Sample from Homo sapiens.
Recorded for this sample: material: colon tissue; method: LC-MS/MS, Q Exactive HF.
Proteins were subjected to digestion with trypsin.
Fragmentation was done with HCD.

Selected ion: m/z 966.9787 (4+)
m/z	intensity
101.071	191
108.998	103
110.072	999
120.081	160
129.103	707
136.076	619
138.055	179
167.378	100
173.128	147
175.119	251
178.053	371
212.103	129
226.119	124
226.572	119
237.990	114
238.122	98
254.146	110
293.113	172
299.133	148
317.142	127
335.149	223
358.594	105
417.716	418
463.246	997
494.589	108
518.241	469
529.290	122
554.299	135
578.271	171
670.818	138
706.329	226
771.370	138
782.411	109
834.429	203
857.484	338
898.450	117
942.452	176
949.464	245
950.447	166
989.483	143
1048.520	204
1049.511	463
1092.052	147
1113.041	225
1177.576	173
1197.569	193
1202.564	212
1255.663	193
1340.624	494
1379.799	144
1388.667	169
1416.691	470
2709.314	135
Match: ATTEDRNTALETLHQNSITQVSIYEVDKQDC(cam)RK with an M+1 precursor (confidence 0.90)
Mods: carbamidomethylation on C31 | Elemental formula: C160H263N49O60S | Monoisotopic mass: 3862.8756 Da | Share of listed intensity explained: 58% | Bond coverage: 13 of 32 | Protein's organism: Homo sapiens | Residues the ladder does not order: A1-T3, E4-E11, T12-L13, H14-Q15, N16-Q20, V21-I23, C31-K33
Assignments: Q immonium (101.071), H immonium (110.072), y1-H2O (129.103), Y immonium (136.076), YE internal (293.113), C(cam)R internal (317.142), y6++ (417.716), y3 (463.246), y4 (578.271), y10++ (670.818), y5 (706.329), y6 (834.429), y7 (949.464), b18-H2O++ (989.483), y8 (1048.520), y18++ (1092.052), b20++ (1113.041), y9 (1177.576), y30+++ (1197.569), b11 (1202.564), y10 (1340.624), b13 (1416.691)